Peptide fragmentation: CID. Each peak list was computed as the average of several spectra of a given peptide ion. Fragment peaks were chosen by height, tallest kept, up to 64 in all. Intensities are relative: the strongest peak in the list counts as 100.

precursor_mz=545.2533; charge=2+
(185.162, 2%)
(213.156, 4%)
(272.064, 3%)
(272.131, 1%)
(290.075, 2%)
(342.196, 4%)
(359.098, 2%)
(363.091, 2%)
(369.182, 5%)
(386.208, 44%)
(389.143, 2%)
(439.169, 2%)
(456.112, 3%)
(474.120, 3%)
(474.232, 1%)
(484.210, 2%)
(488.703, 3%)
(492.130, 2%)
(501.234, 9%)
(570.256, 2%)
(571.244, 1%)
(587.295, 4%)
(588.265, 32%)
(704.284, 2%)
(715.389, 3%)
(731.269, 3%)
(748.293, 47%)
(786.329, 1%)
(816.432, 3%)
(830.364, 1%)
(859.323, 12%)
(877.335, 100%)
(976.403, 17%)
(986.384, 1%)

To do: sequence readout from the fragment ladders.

A neutral mass of 1088.492 Da follows from the precursor at m/z 545.2533 with charge 2+.

y ions: C-terminus first, starting mass water plus a proton (19.018):
y? 386.208: +367.190 = a gap (residues unknown)
y? 501.234: +115.026 = D
y? 588.265: +87.031 = S
y? 748.293: +160.028 = tentatively C + G, order unknown
y? 877.335: +129.042 = E
y? 976.403: +99.068 = V
MH+ minus the last y ion: 113.10 = L/I

Series: b; read from: N-terminus; start: a proton (1.007):
b2 213.156: +212.149 = tentatively L/I + V, order unknown
b3 342.196: +129.040 = E
b? 704.284: +362.088 = a gap (residues unknown)
Interval from the last b ion to the full peptide (MH+ less H2O): 367.20 = a gap (residues unknown)

Combined: LVE[gap 160.028]SD[gap 367.190]. These steps give only the mass of each gap. Read L as L or I.

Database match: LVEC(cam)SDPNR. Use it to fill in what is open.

Gap 160.028 -> C(cam) (160.031)
Gap 367.190 -> PNR (367.197)
The peptide's calculated mass is 1088.492 Da.

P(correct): 99%
Peak annotations:
y7	877.335
y6	748.293
y3	386.208
y5	588.265
y8	976.403
y7-H2O	859.323
y4	501.234
y3-NH3	369.182
b2	213.156
b3	342.196
int(EC(cam)-H2O)	272.064
y8^2	488.703
y6-NH3	731.269
y7^2	439.169
a2	185.162
int(EC(cam)SD)	492.130
int(C(cam)SD)	363.091
int(EC(cam))	290.075
int(VEC(cam))	389.143
b6	704.284
y5-H2O	570.256
b5-H2O	571.244
y2-NH3	272.131